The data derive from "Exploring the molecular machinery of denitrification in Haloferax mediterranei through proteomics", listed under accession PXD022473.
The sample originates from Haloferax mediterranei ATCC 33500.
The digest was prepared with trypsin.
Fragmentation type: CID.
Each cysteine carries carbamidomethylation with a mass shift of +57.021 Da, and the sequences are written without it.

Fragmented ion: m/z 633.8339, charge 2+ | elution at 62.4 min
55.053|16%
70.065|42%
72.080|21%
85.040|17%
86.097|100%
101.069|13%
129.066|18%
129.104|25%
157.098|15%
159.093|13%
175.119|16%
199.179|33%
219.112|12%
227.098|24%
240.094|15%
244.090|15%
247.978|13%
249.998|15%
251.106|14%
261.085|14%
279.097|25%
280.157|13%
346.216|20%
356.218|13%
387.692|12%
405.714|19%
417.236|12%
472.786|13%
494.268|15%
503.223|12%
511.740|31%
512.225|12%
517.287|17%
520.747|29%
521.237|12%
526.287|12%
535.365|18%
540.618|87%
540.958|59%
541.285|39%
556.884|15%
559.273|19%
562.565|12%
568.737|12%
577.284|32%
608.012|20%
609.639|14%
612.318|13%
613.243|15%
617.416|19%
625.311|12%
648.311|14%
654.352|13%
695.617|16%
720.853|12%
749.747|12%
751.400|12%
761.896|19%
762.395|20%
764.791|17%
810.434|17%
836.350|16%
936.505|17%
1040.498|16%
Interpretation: ILEQEHGVWR
ID confidence: 98%
PTMs: none | Elemental formula: C57H87N17O16 | Intensity explained: 28% | Backbone bonds with an ion: 6 of 9 | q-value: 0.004 | Protein match: Succinate dehydrogenase (sdhB, I3R8D6) | Observed mass: 1265.653 Da
Annotated peaks:
y1 175.119
y4 517.287
y5 654.352
y8 1040.498
y8 2+ 520.747
y9 2+ 577.284
b3 356.218
y8-H2O 2+ 511.740
a2 199.179
p-NH3 2+ 625.311
immonium V 72.080
immonium L/I 86.097
immonium Q 101.069
immonium W 159.093